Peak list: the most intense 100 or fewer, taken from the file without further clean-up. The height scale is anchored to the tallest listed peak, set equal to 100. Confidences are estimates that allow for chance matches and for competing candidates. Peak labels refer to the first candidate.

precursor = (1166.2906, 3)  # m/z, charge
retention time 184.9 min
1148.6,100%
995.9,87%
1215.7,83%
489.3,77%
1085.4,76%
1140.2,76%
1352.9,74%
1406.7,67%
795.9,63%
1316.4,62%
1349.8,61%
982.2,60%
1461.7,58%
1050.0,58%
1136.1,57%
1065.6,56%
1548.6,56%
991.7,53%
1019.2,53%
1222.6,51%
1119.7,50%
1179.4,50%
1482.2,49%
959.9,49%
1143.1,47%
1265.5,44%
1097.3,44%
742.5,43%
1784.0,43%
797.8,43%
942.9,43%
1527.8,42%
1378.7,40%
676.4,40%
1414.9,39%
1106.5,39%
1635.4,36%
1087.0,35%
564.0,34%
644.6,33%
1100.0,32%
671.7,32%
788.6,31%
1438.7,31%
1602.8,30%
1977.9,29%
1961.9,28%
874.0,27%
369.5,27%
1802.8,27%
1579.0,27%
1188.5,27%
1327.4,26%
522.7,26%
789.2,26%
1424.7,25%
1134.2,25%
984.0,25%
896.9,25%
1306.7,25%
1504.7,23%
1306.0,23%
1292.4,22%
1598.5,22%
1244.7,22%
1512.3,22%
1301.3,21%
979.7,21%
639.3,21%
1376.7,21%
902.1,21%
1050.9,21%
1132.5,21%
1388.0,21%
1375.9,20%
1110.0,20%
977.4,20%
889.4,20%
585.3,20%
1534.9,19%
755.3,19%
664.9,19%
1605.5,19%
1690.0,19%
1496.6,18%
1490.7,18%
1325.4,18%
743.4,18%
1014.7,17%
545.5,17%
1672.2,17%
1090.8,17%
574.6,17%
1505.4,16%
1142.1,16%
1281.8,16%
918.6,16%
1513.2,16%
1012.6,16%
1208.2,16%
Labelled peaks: 489.3 y2 +LK[TMT6plex] | 1215.7 y10 | 1352.9 y11 +H | 1378.7 y24++ | 742.5 b6 | 889.4 b7 +F | 1119.7 b9 +ET | 1376.7 b12 +SVA | 1188.5 b10-H2O | 942.9 y25+++ or b17-H2O++ | 1504.7 b13 or b28++ | 743.4 b6 iso1
Possible peptides: {"[TMT6plex]-GVVADAFETSVAQALVDLEHGPSDLAADLK[TMT6plex]": "90%"}
Modified residues: a TMT 6/10/11-plex tag on the N-terminus and a TMT 6/10/11-plex tag on K30 | Theoretical neutral mass: 3495.8503 Da | Precursor error: -0.1 ppm | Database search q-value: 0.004 | Source protein: 40S ribosomal protein S7 (PAPYR_4824, A0ABQ8UJ93) | Position in protein: 13-42 | Taxon: Paratrimastix pyriformis | Residues whose order the peaks leave open: G1-A6, E8-T9, S10-A12, Q13-E19, G21-D28, L29-K30

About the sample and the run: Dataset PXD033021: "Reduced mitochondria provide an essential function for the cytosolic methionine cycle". The biological material was derived from Paratrimastix pyriformis. Recorded for this sample: material: cells; tmt channels: differential centrifugation subcellular fractions (LOPIT). Protease for the digest: trypsin. MS/MS on Orbitrap Fusion, fragmentation by CID. Low-resolution MS/MS; allow 0.5 m/z on fragment masses.